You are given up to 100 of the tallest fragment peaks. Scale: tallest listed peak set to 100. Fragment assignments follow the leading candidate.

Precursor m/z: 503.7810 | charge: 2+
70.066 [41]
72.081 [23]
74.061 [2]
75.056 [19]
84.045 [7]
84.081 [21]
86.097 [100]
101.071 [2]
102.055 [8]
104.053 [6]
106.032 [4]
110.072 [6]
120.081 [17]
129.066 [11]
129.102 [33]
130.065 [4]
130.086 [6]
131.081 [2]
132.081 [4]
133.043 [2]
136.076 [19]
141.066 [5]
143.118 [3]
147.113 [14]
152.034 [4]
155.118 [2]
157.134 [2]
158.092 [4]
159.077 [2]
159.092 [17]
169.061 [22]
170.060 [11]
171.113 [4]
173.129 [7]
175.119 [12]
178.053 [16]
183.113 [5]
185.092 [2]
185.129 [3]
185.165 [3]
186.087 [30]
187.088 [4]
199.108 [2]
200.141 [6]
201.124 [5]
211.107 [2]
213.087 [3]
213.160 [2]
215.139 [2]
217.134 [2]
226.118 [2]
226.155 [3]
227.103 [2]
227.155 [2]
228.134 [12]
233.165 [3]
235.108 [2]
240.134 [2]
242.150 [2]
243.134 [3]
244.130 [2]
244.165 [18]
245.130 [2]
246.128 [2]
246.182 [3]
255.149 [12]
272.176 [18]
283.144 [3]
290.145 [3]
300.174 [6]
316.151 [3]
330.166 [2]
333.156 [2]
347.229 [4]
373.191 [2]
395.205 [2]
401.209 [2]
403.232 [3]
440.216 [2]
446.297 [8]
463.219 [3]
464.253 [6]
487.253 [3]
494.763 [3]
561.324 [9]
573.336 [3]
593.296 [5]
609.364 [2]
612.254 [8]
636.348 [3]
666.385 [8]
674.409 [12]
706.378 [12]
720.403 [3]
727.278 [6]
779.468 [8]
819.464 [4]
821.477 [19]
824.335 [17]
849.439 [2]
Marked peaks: 72.081 imm V | 84.045 imm Q-NH3 | 84.081 imm K-NH3 | 86.097 imm L/I | 101.071 imm Q | 120.081 imm F | 129.102 y1-H2O | 130.086 y1-NH3 | 147.113 y1 | 158.092 a2 | 169.061 b2-NH3 | 186.087 b2 | 187.088 b2 isotope | 215.139 y4-NH3++ | 246.182 y2 | 316.151 int. LDS | 333.156 b3 | 446.297 y4 | 463.219 int. FLDS | 561.324 y5 | 674.409 y6 | 821.477 y7
Leading candidate: GQFLDSLVK (firm)
Error: -2.0 ppm | Intensity explained: 43% | Protein: Sestrin (NEMVEDRAFT_v1g188161, A7SCG7) | Position in protein: 29-37 | Protein's organism: Nematostella vectensis | Neutral mass: 1005.547 Da

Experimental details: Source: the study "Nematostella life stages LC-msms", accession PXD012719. Sample from Nematostella vectensis. For digestion, trypsin was used. The experiment used Q Exactive as its mass spectrometer. Fragment peaks have been charge-reduced to 1+ wherever their charge could be determined.